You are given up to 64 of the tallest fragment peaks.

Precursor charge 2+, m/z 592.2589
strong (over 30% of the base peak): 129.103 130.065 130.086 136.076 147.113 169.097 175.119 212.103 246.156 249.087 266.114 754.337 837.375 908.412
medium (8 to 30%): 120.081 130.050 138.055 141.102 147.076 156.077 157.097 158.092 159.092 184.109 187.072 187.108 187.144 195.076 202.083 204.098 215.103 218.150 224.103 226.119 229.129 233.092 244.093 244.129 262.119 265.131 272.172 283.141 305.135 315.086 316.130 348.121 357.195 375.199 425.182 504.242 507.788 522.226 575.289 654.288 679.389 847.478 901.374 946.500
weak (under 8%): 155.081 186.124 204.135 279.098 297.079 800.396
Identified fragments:
ion	m/z
y1 +R	175.119
y2 +A	246.156
y3 +E	375.199
y4 +E	504.242
y6 +YS	754.337
y7 +M[Oxidation]	901.374
b2 +NP	212.103
b3 +A	283.141
y1-NH3	158.092
y2-NH3	229.129
y7-CH4SO	837.375
y8-CH4SO	908.412
b2-NH3	195.076
b3-H2O	265.131
b3-NH3	266.114
a2	184.109
internal PAM[Oxidation]	316.130
Y immonium	136.076
Matches:
* NPAM[Oxidation]YSEEAR | 0.99
Formula: C48H74N14O19S
Calculated monoisotopic mass: 1182.4975 Da
Precursor error: +4.8 ppm
Bond coverage: 7 of 9
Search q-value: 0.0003
Taxon: Homo sapiens

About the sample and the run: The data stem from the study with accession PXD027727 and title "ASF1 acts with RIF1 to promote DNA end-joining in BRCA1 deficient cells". The sample is from Homo sapiens. Sample details: strain: HEK293T; material: cells; genotype: overexpression of SFB-tagged ASF1A; treatment: bait: SFB-ASF1A; extract: tandem affinity purification. Digest: trypsin. The peptide ions were fragmented by HCD; the mass spectrometer was Q Exactive HF.